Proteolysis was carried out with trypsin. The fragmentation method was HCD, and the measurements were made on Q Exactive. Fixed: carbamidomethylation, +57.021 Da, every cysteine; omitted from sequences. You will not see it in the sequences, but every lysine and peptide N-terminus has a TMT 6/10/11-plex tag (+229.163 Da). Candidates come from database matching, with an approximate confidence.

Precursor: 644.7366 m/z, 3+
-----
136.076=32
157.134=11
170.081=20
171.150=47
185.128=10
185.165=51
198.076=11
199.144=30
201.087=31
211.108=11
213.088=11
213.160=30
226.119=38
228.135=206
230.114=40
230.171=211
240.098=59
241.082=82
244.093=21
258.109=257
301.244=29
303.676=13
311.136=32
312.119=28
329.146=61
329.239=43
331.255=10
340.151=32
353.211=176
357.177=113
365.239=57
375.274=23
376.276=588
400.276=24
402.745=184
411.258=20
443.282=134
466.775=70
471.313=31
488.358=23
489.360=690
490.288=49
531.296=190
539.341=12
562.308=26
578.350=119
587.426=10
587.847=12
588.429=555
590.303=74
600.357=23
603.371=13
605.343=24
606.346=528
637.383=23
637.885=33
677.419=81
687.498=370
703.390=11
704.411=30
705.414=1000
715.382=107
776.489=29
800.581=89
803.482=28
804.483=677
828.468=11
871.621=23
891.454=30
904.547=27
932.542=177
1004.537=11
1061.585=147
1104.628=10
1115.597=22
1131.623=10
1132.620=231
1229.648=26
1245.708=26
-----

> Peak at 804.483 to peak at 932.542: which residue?
It works out to 128.059, which fits glutamine (Q) (residue mass 128.059).

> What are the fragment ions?
376.276	y1 +K
489.360	y2 +I
588.429	y3 +V
687.498	y4 +V
800.581	y5 +I
871.621	y6 +A
329.239	b1 +V
443.282	b2 +N
606.346	b3 +Y
705.414	b4 +V
804.483	b5 +V
932.542	b6 +Q
1061.585	b7 +E
1132.620	b8 +A
1245.708	b9 +I
1115.597	b8-NH3
301.244	a1
578.350	a3
677.419	a4
776.489	a5
904.547	a6
1104.628	a8
157.134	AI-CO internal
171.150	VV-CO internal
185.128	AI internal
185.165	IV-CO internal
199.144	VV internal
201.087	EA internal
213.160	IV internal
228.135	VQ internal
230.114	QE-CO internal
240.098	QE-H2O internal
258.109	QE internal
311.136	QEA-H2O internal
329.146	QEA internal
357.177	VQE internal
136.076	Imm-Y
230.171	intact tag

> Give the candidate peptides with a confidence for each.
{"VNYVVQEAIVVIK": "99%"}